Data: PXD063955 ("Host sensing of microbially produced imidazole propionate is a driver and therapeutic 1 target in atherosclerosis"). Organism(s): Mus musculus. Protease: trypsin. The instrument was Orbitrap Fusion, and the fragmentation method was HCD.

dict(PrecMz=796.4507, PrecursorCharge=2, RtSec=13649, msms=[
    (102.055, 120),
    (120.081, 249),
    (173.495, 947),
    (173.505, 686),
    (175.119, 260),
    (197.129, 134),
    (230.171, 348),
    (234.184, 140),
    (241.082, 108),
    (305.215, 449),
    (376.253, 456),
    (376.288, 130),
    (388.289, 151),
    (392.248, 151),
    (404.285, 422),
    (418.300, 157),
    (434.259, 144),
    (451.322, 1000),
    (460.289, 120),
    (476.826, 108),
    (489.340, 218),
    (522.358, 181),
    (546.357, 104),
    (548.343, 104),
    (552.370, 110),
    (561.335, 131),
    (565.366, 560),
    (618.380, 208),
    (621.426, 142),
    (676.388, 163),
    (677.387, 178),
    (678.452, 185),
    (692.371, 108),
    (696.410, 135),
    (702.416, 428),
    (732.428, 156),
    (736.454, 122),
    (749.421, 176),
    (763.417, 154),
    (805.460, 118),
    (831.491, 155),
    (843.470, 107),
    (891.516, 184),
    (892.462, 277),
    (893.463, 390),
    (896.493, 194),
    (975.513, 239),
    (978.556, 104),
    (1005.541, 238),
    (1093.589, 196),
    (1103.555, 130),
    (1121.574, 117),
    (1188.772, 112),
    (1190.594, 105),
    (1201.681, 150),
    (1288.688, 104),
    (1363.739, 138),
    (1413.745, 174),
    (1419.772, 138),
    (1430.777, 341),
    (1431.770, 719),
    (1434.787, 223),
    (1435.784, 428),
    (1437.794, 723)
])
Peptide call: [TMTpro]-AIEMFMNK[TMTpro]
Reliability: fairly confident
PTMs: a TMTpro tag on the N-terminus and a TMTpro tag on K8
Explained intensity: 26%
Backbone bonds with an ion: 7 of 7
Organism: Mus musculus
Observed mass: 1590.887 Da
Assigned peaks: 102.055 is E immonium, 120.081 is F immonium, 305.215 is intact tag, 376.253 is b1, 451.322 is y1, 489.340 is b2, 548.343 is y2-NH3, 565.366 is y2, 618.380 is b3, 696.410 is y3, 749.421 is b4, 843.470 is y4, 896.493 is b5, 1103.555 is y6
Probable co-eluting peptide: [TMTpro]-EIESEIDSEEELINK[TMTpro] [z=3] - 676.388 is b3, 678.452 is y3, 763.417 is b4, 892.462 is b5, 1005.541 is b6